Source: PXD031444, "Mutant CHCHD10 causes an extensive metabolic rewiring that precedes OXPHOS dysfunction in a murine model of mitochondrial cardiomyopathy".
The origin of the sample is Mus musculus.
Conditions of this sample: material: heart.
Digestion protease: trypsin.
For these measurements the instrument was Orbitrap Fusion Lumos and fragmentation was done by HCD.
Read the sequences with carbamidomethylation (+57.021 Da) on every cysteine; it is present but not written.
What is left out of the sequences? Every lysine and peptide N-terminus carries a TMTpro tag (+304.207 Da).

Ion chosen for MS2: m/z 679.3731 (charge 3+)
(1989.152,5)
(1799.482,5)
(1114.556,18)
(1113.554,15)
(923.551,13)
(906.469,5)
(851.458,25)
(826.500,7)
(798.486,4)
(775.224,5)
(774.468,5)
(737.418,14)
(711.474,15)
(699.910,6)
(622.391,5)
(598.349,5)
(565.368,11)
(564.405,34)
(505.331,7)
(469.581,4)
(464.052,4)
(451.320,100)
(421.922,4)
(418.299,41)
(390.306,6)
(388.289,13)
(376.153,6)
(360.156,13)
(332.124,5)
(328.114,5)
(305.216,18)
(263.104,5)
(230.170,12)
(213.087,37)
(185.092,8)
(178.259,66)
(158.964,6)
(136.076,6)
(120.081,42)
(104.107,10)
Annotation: 451.32 = y(1) | 564.41 = y(2) | 711.47 = y(3) | 826.50 = y(4) | 923.55 = y(5) | 418.30 = b(1) | 565.37 = b(2) | 622.39 = b(3) | 737.42 = b(4) | 851.46 = b(5) | 1113.55 = b(7) | 390.31 = a(1) | 185.09 = int. DP-CO | 213.09 = int. DP | 263.10 = int. FD | 328.11 = int. DPD | 360.16 = int. FDP | 120.08 = immonium F | 305.22 = cleaved tag | 1114.56 = b(7)+i
Likeliest peptide: IFGDNFDPDFIK (high, 99%)
Formula: C84[13C]14H144N16[15N]4O26; Matched intensity: 70%; Backbone bonds with an ion: 10 of 11; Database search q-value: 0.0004; From protein: Serine/threonine-protein kinase Sgk3 (Sgk3, Q9ERE3); Location: 77-88; Taxon: Mus musculus; Precursor neutral mass: 2035.097 Da; Residues the ladder does not order: F6-D7